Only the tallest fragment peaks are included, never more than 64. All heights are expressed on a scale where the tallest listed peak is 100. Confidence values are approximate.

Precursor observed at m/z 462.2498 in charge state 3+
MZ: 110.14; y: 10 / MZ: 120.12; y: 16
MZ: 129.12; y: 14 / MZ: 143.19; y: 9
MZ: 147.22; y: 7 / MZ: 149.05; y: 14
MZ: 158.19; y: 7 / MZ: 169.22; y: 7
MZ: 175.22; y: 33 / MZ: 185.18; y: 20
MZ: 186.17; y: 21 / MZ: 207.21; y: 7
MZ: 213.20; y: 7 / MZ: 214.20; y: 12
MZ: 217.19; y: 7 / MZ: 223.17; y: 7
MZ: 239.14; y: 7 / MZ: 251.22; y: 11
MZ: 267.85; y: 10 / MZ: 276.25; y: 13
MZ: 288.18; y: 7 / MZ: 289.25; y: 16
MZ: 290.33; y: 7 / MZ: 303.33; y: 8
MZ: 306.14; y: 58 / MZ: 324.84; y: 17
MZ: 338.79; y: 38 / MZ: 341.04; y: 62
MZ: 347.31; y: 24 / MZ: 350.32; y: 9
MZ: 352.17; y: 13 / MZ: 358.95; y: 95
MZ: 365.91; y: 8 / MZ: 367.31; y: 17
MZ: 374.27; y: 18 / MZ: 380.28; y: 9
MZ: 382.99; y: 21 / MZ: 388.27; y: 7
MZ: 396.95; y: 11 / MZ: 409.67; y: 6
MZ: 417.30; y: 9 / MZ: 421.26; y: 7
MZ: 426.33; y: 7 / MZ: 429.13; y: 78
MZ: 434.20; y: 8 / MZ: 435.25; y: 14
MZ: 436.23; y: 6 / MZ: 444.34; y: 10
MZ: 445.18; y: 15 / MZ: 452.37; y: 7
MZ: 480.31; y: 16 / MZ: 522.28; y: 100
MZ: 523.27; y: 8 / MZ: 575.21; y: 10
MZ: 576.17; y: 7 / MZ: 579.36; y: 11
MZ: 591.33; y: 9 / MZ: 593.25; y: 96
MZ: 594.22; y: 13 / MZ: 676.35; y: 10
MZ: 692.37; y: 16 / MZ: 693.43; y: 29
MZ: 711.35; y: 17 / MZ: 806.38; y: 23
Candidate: KTHLVNVASEMR
Probability: 99%
Modified residues: none
Elemental formula: C58H101N19O18S
Calculated mass: 1383.7293 Da
Mass error: -1.2 ppm
Intensity explained: 40%
Bond coverage: 9 of 11
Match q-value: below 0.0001
Stretches of unproven order: K1-H3
Fragment ions:
MZ: 110.14; y: 10; assignment: Imm-H / MZ: 120.12; y: 16; assignment: unassigned
MZ: 129.12; y: 14; assignment: unassigned / MZ: 143.19; y: 9; assignment: unassigned
MZ: 147.22; y: 7; assignment: unassigned / MZ: 149.05; y: 14; assignment: unassigned
MZ: 158.19; y: 7; assignment: y1-NH3 / MZ: 169.22; y: 7; assignment: unassigned
MZ: 175.22; y: 33; assignment: y1 / MZ: 185.18; y: 20; assignment: unassigned
MZ: 186.17; y: 21; assignment: unassigned / MZ: 207.21; y: 7; assignment: unassigned
MZ: 213.20; y: 7; assignment: b2-NH3 / MZ: 214.20; y: 12; assignment: unassigned
MZ: 217.19; y: 7; assignment: unassigned / MZ: 223.17; y: 7; assignment: unassigned
MZ: 239.14; y: 7; assignment: unassigned / MZ: 251.22; y: 11; assignment: unassigned
MZ: 267.85; y: 10; assignment: unassigned / MZ: 276.25; y: 13; assignment: unassigned
MZ: 288.18; y: 7; assignment: y2-H2O / MZ: 289.25; y: 16; assignment: unassigned
MZ: 290.33; y: 7; assignment: unassigned / MZ: 303.33; y: 8; assignment: unassigned
MZ: 306.14; y: 58; assignment: y2 / MZ: 324.84; y: 17; assignment: unassigned
MZ: 338.79; y: 38; assignment: unassigned / MZ: 341.04; y: 62; assignment: unassigned
MZ: 347.31; y: 24; assignment: unassigned / MZ: 350.32; y: 9; assignment: unassigned
MZ: 352.17; y: 13; assignment: unassigned / MZ: 358.95; y: 95; assignment: unassigned
MZ: 365.91; y: 8; assignment: unassigned / MZ: 367.31; y: 17; assignment: b3
MZ: 374.27; y: 18; assignment: unassigned / MZ: 380.28; y: 9; assignment: unassigned
MZ: 382.99; y: 21; assignment: unassigned / MZ: 388.27; y: 7; assignment: unassigned
MZ: 396.95; y: 11; assignment: b7^2 / MZ: 409.67; y: 6; assignment: unassigned
MZ: 417.30; y: 9; assignment: unassigned / MZ: 421.26; y: 7; assignment: unassigned
MZ: 426.33; y: 7; assignment: unassigned / MZ: 429.13; y: 78; assignment: unassigned
MZ: 434.20; y: 8; assignment: unassigned / MZ: 435.25; y: 14; assignment: y3
MZ: 436.23; y: 6; assignment: unassigned / MZ: 444.34; y: 10; assignment: unassigned
MZ: 445.18; y: 15; assignment: unassigned / MZ: 452.37; y: 7; assignment: a4
MZ: 480.31; y: 16; assignment: b4 / MZ: 522.28; y: 100; assignment: y4
MZ: 523.27; y: 8; assignment: y4 M+1 / MZ: 575.21; y: 10; assignment: unassigned
MZ: 576.17; y: 7; assignment: unassigned / MZ: 579.36; y: 11; assignment: b5
MZ: 591.33; y: 9; assignment: unassigned / MZ: 593.25; y: 96; assignment: y5
MZ: 594.22; y: 13; assignment: y5 M+1 / MZ: 676.35; y: 10; assignment: unassigned
MZ: 692.37; y: 16; assignment: y6 / MZ: 693.43; y: 29; assignment: b6
MZ: 711.35; y: 17; assignment: unassigned / MZ: 806.38; y: 23; assignment: y7

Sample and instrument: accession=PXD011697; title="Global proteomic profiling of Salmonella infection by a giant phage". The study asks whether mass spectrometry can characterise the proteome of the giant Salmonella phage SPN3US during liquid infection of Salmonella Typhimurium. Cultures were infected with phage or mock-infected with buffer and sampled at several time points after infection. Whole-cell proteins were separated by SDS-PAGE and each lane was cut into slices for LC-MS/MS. Digestion: trypsin. Instrument | Orbitrap Fusion Lumos. The fragment scans are low resolution (about ±0.5 m/z).